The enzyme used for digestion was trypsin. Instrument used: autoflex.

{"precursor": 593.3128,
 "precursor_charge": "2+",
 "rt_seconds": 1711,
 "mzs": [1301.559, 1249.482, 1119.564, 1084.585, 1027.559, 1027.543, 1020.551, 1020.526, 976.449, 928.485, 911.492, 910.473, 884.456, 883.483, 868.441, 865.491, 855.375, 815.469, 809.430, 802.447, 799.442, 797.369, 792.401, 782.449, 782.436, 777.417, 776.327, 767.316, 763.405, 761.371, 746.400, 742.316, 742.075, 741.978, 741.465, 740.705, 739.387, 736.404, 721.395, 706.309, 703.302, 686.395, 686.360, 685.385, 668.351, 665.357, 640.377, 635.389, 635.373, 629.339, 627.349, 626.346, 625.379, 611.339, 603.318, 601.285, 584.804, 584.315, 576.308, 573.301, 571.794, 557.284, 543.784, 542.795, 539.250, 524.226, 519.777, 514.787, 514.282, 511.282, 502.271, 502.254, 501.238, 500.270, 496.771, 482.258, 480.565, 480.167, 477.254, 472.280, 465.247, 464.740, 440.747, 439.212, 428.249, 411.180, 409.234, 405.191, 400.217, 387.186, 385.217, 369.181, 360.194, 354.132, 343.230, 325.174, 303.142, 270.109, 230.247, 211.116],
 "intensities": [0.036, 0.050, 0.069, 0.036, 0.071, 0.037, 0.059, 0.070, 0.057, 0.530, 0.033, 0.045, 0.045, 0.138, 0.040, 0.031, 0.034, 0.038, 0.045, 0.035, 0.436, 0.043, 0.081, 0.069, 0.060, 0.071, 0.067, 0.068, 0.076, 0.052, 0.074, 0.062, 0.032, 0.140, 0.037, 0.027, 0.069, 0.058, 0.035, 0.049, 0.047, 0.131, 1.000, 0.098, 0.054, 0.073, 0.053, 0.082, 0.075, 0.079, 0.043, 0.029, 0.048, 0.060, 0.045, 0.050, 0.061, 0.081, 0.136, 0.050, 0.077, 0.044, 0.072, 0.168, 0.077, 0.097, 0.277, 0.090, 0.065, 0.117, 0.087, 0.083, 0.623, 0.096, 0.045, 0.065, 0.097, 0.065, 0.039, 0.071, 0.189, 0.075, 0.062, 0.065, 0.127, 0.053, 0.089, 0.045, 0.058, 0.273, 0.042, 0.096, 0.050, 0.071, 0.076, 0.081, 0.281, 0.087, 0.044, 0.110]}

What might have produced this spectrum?
TGVELGKPTHF
Estimated confidence: 99%
Also possible: none

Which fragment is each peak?
303.142 -> y2, 501.238 -> y4, 629.339 -> y5, 686.360 -> y6, 799.442 -> y7, 928.485 -> y8, 464.740 -> y8++, 1027.559 -> y9, 514.282 -> y9++, 1084.585 -> y10, 542.795 -> y10++, 387.186 -> b4, 500.270 -> b5, 557.284 -> b6, 685.385 -> b7, 782.436 -> b8, 883.483 -> b9, 1020.551 -> b10, 611.339 -> y5-H2O, 910.473 -> y8-H2O, 369.181 -> b4-H2O, 482.258 -> b5-H2O, 668.351 -> b7-NH3, 865.491 -> b9-H2O, 502.271 -> b10-NH3++, 584.315 -> parent-H2O++, 584.804 -> parent-NH3++, 428.249 -> int ELGK

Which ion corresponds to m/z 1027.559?
m/z 1027.559 = y9; the last 9 residues (VELGKPTHF), charge 1+.